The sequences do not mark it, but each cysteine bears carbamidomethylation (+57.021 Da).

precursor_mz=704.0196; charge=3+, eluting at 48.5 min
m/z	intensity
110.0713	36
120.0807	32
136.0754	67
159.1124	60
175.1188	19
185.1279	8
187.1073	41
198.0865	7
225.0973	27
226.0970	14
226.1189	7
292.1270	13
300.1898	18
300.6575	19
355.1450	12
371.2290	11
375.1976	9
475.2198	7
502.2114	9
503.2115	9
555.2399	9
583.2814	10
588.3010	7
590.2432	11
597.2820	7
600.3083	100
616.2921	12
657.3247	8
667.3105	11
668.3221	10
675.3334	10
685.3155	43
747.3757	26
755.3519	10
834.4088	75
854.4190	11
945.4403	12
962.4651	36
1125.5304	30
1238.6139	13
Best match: SVIAEDGTVLYQSFPQAER [high, 99%]
Modified residues: none
Theoretical neutral mass: 2109.0378 Da
Residues the ladder does not order: S1-V2, E5-V9, P15-Q16, A17-E18
What each peak is: 600.3083 -> y5, 834.4088 -> y7, 136.0754 -> imm(Y), 159.1124 -> a2, 187.1073 -> b2, 962.4651 -> y8, 120.0807 -> imm(F), 1125.5304 -> y9, 747.3757 -> y6, 300.6575 -> y5^2+, 175.1188 -> y1, 300.1898 -> b3, 292.1270 -> internal-YQ, 1238.6139 -> y10, 945.4403 -> y8-NH3, 854.4190 -> b9-H2O, 371.2290 -> b4, 755.3519 -> b8-H2O, 583.2814 -> y5-NH3, 375.1976 -> y3, 185.1279 -> internal-IA, 597.2820 -> b6-H2O, 226.1189 -> internal-PQ

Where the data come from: Proteolysis: trypsin. Spectra from Q Exactive, fragmentation method HCD.